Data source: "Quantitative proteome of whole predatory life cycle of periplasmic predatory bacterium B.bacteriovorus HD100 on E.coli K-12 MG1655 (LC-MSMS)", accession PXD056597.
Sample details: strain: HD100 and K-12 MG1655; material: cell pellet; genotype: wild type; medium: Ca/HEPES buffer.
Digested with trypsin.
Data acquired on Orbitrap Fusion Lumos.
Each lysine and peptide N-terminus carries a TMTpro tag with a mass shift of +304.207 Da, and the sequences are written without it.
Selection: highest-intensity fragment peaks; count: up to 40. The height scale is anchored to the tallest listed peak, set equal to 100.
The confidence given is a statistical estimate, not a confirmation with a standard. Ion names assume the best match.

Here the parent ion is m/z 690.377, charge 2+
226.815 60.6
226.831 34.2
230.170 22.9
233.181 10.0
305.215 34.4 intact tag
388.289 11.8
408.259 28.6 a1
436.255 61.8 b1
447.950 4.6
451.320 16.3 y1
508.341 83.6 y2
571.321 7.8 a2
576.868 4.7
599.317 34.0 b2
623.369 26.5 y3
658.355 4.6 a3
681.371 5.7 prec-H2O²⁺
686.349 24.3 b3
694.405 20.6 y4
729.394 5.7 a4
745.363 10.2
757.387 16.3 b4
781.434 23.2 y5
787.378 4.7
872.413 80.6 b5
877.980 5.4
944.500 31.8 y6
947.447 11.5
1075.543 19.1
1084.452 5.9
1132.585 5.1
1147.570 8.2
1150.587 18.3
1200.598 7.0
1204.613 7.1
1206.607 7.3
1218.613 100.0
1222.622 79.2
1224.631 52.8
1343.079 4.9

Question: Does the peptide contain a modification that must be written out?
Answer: Modifications to report: none.

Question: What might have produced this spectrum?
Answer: MYSADGK - very strong

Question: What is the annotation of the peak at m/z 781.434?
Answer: The peak at m/z 781.434 is the ion y5, which here means the last 5 residues (SADGK), charge 1+.

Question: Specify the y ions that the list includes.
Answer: y1, y2, y3, y4, y5 and y6.

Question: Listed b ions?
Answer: b1, b2, b3, b4 and b5.

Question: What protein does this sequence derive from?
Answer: Transcriptional regulator protein Pai2 (paiB, Q6MH79), residues 203 to 209.